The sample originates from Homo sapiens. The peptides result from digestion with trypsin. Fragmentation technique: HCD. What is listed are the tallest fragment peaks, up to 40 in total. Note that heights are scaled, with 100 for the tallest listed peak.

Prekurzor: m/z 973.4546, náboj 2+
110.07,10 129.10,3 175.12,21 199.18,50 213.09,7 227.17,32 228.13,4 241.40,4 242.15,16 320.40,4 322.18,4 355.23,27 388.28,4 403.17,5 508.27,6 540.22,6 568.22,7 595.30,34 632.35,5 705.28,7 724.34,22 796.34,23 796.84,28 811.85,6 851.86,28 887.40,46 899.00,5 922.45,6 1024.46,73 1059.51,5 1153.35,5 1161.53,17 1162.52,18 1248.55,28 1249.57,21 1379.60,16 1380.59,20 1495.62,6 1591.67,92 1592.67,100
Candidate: LLQPDMSHHYESWFR (very high, 99%)
Calculated monoisotopic mass: 1944.8941 Da; Error: +0.3 ppm; Taxon: Homo sapiens; Stretches of unproven order: P4-D5
Ions assigned:
110.07,10(immonium H) 129.10,3(?) 175.12,21(y_1) 199.18,50(a_2) 213.09,7(int PD) 227.17,32(b_2) 228.13,4(?) 241.40,4(?) 242.15,16(int LQ) 320.40,4(?) 322.18,4(y_2) 355.23,27(b_3) 388.28,4(?) 403.17,5(?) 508.27,6(y_3) 540.22,6(?) 568.22,7(?) 595.30,34(y_4) 632.35,5(?) 705.28,7(int PDMSHH) 724.34,22(y_5) 796.34,23(y_12^2) 796.84,28(y_12^2 M+1) 811.85,6(?) 851.86,28(y_13-NH3^2) 887.40,46(y_6) 899.00,5(?) 922.45,6(b_8) 1024.46,73(y_7) 1059.51,5(b_9) 1153.35,5(?) 1161.53,17(y_8) 1162.52,18(y_8 M+1) 1248.55,28(y_9) 1249.57,21(?) 1379.60,16(y_10) 1380.59,20(?) 1495.62,6(?) 1591.67,92(y_12) 1592.67,100(y_12 M+1)